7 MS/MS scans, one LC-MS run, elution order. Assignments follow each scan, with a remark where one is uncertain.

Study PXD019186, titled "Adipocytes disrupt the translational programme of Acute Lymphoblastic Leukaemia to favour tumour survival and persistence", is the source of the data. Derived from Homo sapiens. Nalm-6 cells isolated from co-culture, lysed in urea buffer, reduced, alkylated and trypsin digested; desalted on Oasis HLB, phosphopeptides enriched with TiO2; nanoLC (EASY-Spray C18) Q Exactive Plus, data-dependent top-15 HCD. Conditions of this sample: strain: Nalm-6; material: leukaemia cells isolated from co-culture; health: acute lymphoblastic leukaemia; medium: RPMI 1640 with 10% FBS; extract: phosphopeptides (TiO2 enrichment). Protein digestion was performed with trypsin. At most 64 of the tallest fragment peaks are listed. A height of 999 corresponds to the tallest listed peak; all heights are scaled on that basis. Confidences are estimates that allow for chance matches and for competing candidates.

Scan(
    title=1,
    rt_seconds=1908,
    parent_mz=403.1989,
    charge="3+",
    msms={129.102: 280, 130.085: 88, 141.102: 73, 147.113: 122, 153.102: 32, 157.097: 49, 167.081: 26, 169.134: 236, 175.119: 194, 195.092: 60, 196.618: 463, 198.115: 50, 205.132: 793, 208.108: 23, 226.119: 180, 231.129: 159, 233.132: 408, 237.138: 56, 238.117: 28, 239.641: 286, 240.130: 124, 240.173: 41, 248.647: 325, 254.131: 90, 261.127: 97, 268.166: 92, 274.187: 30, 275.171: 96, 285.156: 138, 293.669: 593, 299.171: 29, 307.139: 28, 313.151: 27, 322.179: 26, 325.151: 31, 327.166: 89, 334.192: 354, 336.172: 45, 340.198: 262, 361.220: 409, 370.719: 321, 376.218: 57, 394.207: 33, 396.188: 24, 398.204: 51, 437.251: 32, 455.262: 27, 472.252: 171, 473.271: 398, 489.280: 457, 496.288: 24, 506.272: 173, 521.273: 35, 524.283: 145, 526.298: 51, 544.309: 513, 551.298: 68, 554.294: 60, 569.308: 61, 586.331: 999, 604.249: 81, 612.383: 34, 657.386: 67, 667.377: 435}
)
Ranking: {"KAAS[+79.9663]PSPQSVR": "good, 85%", "KAASPS[+79.9663]PQSVR": "speculative, 10%"}
Backbone bonds with an ion: 5 of 10; Taxon: Homo sapiens
Peak labels, assuming the first:
175.119: y1
274.187: y2
285.156: y5-NH3 2+
293.669: y5 2+
313.151: internal SPQ
340.198: b4-H3PO4
361.220: y3
437.251: b5-H3PO4
472.252: y4-NH3
489.280: y4
524.283: b6-H3PO4
569.308: y5-NH3
586.331: y5
604.249: b6-H2O

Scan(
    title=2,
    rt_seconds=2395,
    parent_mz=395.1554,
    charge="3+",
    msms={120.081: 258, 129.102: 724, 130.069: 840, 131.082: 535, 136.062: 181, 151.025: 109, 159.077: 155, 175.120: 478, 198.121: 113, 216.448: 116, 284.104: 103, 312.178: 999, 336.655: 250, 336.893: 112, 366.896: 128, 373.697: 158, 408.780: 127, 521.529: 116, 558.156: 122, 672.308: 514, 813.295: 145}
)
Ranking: {"SAS[+79.9663]WGSTDHR": "fair, 70%", "S[+79.9663]ASWGSTDHR": "speculative, 20%"}
Taxon: Homo sapiens
Peak labels, assuming the first:
131.082: a2
159.077: b2
175.120: y1
312.178: y2
336.655: y6 2+
672.308: y6

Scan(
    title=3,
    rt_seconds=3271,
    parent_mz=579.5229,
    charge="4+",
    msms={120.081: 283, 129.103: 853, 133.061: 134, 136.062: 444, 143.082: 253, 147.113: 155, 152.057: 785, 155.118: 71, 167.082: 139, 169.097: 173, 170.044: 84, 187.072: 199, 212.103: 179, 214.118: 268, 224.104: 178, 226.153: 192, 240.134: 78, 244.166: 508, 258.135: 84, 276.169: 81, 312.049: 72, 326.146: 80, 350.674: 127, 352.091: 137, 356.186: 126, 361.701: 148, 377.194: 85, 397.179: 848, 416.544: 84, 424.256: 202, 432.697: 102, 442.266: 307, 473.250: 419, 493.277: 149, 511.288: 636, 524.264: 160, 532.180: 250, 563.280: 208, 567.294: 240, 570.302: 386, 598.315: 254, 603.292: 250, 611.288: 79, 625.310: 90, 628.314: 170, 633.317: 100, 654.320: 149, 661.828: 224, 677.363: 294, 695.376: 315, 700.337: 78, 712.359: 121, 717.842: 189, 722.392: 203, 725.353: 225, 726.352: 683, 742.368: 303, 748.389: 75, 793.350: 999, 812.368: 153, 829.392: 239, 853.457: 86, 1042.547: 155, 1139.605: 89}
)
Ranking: {"KFSGFSAKPNNSGEAPSS[+79.9663]PTPK": "good, 85%", "KFSGFSAKPNNSGEAPSSPT[+79.9663]PK": "speculative, 10%"}
Backbone bonds with an ion: 11 of 21; Taxon: Homo sapiens
Peak labels, assuming the first:
120.081: F immonium
129.103: y1-H2O
147.113: y1
169.097: internal AP
187.072: internal GE
212.103: internal PN
226.153: y2-H2O
244.166: y2
276.169: b2
326.146: internal PNN
352.091: internal PSS[+79.9663]
397.179: y7 2+
424.256: y4-H2O
432.697: y8 2+
442.266: y4
511.288: y5-H3PO4
524.264: b10-NH3 2+
567.294: b5
598.315: y6-H3PO4
633.317: b12 2+
654.320: b6
661.828: b13 2+
695.376: y7-H3PO4
717.842: b14-NH3 2+
726.352: b14 2+
793.350: y7
853.457: b8

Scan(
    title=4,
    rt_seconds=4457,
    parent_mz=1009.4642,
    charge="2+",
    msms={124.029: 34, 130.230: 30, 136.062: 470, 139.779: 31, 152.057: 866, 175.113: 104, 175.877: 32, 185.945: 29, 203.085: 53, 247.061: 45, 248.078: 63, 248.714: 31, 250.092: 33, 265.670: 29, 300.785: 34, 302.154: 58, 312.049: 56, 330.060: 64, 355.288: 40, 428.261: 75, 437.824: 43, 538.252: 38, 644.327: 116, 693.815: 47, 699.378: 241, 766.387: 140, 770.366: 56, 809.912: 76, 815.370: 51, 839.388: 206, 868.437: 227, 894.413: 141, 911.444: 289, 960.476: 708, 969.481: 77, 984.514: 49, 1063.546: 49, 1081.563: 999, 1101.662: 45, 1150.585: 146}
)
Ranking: {"AMVSPFHS[+79.9663]PPSTPSSPGVR": "firm, 99%"}
Backbone bonds with an ion: 8 of 18; Taxon: Homo sapiens
Peak labels:
203.085: b2
302.154: b3
428.261: y4
644.327: y13-H3PO4 2+
699.378: y7
766.387: y15-H3PO4 2+
770.366: b7
809.912: y16-H3PO4 2+
815.370: y15 2+
839.388: b8-H3PO4
960.476: precursor-H3PO4 2+
984.514: y10
1063.546: y11-H2O
1081.563: y11
1150.585: y12-H3PO4

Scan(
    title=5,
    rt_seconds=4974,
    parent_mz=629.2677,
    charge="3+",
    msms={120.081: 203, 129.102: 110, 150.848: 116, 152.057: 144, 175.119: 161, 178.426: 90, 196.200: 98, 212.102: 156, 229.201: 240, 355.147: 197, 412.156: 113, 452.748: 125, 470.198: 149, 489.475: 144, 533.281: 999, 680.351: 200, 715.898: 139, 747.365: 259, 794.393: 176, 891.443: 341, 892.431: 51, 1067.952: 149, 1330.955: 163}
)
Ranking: {"SANNT[+79.9663]PENSPNFPNFR": "tentative, 45%", "SANNTPENS[+79.9663]PNFPNFR": "speculative, 25%", "S[+79.9663]ANNTPENSPNFPNFR": "speculative, 15%"}
Taxon: Homo sapiens
Peak labels, assuming the first:
120.081: F immonium
175.119: y1
212.102: internal PN
470.198: b5-H3PO4
533.281: y4
680.351: y5
794.393: y6
891.443: y7

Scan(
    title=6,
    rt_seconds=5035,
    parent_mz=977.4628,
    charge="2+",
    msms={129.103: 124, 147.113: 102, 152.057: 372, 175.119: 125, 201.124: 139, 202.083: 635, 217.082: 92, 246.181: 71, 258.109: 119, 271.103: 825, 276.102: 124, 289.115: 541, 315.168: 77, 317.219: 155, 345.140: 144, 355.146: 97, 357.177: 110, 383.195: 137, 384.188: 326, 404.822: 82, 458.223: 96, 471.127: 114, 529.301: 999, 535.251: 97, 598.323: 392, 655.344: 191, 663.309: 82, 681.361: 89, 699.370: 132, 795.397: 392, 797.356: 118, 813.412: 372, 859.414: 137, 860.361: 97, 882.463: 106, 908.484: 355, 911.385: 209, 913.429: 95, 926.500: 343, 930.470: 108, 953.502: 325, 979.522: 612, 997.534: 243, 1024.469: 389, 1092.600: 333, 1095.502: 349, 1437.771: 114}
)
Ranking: {"SNSLSEQLAINTS[+79.9663]PDAVK": "firm, 98%"}
Backbone bonds with an ion: 10 of 17; Taxon: Homo sapiens
Peak labels:
129.103: y1-H2O
147.113: y1
201.124: internal SL
202.083: b2
217.082: internal SE
246.181: y2
258.109: internal EQ
271.103: b3-H2O
289.115: b3
315.168: internal NSL
317.219: y3
345.140: internal SEQ
383.195: internal PDAV
384.188: b4-H2O
458.223: internal LSEQ
529.301: y5
598.323: y6-H3PO4
699.370: y7-H3PO4
797.356: y7
813.412: y8-H3PO4
859.414: b8
911.385: y8
913.429: b9-NH3
926.500: y9-H3PO4
997.534: y10-H3PO4
1024.469: y9
1095.502: y10

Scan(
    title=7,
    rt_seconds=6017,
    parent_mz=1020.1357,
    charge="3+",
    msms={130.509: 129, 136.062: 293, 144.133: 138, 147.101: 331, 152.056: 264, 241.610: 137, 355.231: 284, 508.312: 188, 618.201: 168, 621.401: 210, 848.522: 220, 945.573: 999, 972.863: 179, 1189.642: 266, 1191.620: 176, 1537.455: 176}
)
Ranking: {"ASSISLDHNS[+79.9663]VSSSSENSDEPLNLTFIK": "speculative, 5%", "ASSIS[+79.9663]LDHNSVSSSSENSDEPLNLTFIK": "speculative, 5%", "ASSISLDHNSVS[+79.9663]SSSENSDEPLNLTFIK": "speculative, 5%", "ASSISLDHNSVSSSS[+79.9663]ENSDEPLNLTFIK": "speculative, 5%"}
Peak labels, assuming the first:
508.312: y4
621.401: y5
848.522: y7
945.573: y8
1189.642: y10